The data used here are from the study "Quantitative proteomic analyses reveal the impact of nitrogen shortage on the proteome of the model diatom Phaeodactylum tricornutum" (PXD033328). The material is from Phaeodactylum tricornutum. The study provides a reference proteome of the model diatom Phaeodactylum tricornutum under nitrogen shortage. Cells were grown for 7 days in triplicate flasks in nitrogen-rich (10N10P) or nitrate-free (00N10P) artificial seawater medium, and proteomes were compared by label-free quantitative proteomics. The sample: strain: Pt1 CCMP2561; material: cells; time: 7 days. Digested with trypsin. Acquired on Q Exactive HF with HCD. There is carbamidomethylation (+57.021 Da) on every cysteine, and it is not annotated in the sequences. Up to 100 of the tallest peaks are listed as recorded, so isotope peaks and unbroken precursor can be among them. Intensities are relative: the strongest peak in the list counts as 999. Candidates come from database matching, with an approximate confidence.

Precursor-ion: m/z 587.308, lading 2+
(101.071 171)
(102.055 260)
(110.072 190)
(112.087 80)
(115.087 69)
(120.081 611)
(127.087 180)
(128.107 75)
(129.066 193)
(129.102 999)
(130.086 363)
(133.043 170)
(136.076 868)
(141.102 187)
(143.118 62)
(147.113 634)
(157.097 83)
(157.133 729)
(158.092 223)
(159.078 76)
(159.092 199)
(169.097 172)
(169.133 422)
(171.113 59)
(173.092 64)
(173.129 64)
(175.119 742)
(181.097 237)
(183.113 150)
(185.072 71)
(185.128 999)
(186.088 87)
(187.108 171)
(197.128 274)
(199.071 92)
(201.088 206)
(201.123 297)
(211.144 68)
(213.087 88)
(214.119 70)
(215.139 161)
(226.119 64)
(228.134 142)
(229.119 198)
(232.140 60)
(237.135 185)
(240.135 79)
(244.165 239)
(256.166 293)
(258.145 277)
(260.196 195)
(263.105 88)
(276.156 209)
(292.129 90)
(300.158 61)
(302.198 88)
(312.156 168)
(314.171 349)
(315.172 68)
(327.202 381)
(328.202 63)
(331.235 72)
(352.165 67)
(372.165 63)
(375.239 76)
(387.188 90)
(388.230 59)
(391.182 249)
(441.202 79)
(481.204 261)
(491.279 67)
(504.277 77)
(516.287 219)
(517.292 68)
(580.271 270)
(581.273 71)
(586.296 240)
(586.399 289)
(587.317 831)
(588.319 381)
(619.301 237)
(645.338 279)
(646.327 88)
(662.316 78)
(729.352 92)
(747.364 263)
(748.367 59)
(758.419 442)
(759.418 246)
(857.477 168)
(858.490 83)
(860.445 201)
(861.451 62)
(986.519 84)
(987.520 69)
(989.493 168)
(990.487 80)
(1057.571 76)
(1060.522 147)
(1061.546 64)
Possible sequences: {"LAEIQDELSR": "99%"}
Chemical formula: C49H84N14O19
Theoretical neutral mass: 1172.6037 Da
Intensity explained: 24%
Cleavages seen: 8 of 9
Species: Phaeodactylum tricornutum
Measured neutral mass: 1172.601 Da
Order taken from the database: L8-S9
What each peak is: b2 = 185.128, y1 = 175.119, a2 = 157.133, b3 = 314.171, y6 = 747.364, E immonium = 102.055, y5 = 619.301, y1-NH3 = 158.092, y7 = 860.445, Q immonium = 101.071, y8 = 989.493, y9 = 1060.522, y6-H2O = 729.352, R-NH3 immonium = 112.087, y4 = 504.277, y3 = 375.239, b3 M+1 = 315.172, y7 M+1 = 861.451, y6 M+1 = 748.367